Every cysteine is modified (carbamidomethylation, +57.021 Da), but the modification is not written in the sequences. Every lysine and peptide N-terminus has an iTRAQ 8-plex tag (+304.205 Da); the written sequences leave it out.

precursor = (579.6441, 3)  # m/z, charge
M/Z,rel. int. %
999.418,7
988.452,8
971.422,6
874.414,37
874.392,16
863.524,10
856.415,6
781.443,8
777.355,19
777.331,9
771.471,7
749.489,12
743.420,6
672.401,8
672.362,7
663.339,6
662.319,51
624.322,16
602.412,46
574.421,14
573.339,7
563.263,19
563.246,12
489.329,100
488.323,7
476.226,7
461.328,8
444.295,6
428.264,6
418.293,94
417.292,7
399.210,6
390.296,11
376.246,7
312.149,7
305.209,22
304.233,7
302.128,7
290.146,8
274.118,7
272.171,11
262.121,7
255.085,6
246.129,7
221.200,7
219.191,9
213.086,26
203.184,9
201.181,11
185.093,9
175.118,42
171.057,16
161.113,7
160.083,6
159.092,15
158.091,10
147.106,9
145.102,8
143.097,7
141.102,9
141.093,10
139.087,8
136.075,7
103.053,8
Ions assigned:
* 175.118 = y1
* 290.146 = y2
* 476.226 = y3
* 563.263 = y4
* 662.319 = y5
* 777.355 = y6
* 874.414 = y7
* 988.452 = y8
* 418.293 = b1
* 489.329 = b2
* 602.412 = b3
* 749.489 = b4
* 863.524 = b5
* 158.091 = y1-NH3
* 971.422 = y8-NH3
* 390.296 = a1
* 574.421 = a3
* 185.093 = internal-PD-CO
* 213.086 = internal-PD
* 262.121 = internal-FN
* 274.118 = internal-SW
* 159.092 = imm(W)
Putative IDs: {"LALFNPDVSWDR": "99%"}
Molecular formula: C73[13C]7H121N20[15N]O22
Calculated mass: 1735.9200 Da
Mass error: -5.5 ppm
Backbone bonds with an ion: 11 of 11
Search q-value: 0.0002
Source protein: Cytochrome c oxidase subunit NDUFA4 (Ndufa4, Q62425)
Residues the ladder does not order: none

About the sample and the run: Biological source: Mus musculus. Recorded for this sample: material: cultured fibroblast cells; time: 24 h treatment; medium: DMEM with 10% fetal bovine serum; mixed in run: normal NIH-3T3 and Ras-transformed NIH-3T3 cells treated with vehicle (DMSO), geldanamycin, PU-H71 or pochoxime A. enzyme=trypsin. For these measurements the instrument was TripleTOF 5600.